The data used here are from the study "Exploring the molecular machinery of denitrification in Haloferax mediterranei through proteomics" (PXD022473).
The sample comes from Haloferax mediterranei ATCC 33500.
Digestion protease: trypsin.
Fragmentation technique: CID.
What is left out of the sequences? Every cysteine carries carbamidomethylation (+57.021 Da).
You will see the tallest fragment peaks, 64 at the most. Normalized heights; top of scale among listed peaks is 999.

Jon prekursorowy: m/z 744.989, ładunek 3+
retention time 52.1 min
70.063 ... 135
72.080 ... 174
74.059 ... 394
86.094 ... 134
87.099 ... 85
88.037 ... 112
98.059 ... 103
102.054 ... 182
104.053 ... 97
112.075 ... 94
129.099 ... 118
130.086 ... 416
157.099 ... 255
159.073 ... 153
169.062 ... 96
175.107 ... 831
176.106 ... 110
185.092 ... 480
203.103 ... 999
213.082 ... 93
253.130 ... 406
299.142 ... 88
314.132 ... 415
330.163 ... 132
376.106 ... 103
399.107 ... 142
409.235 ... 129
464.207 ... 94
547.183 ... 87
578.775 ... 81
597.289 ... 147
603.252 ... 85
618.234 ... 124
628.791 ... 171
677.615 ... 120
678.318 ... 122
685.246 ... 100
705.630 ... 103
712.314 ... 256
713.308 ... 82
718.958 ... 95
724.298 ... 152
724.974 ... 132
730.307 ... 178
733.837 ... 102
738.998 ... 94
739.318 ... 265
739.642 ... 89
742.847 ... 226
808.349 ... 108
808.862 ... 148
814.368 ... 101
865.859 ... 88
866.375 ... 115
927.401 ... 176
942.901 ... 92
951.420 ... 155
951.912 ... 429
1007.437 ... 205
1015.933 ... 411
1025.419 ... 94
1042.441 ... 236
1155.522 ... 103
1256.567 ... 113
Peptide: TTEGNDMEVTLDNTDGMRPH (prob. 0.99)
Mods: none
Monoisotopic mass: 2231.9423 Da
Cleavages seen: 13 of 19
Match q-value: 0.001
Protein: Membrane protein (aniA, I3R6M2)
Termini: one end was not made by the enzyme
Order not shown by the fragments: G4-D6, N13-T14, G16-M17, P19-H20
Fragment matches:
b2 203.103
a2 175.107
b2-H2O 185.092
b3-H2O 314.132
y18++ 1015.933
y2 253.130
a1 74.059
precursor-NH3+++ 739.318
y6 712.314
y9 1042.441
y13++ 742.847
y18-NH3++ 1007.437
E immonium 102.054
y8 927.401
V immonium 72.080
y11++ 628.791
y17++ 951.420
y5 597.289
P immonium 70.063
L/I immonium 86.094
y3 409.235
b6 618.234
y12++ 678.318
y11 1256.567
y14++ 808.349
y10 1155.522
y13-H2O++ 733.837
M immonium 104.053
y8++ 464.207
precursor-H2O+++ 738.998
y9-NH3 1025.419
y17-NH3++ 942.901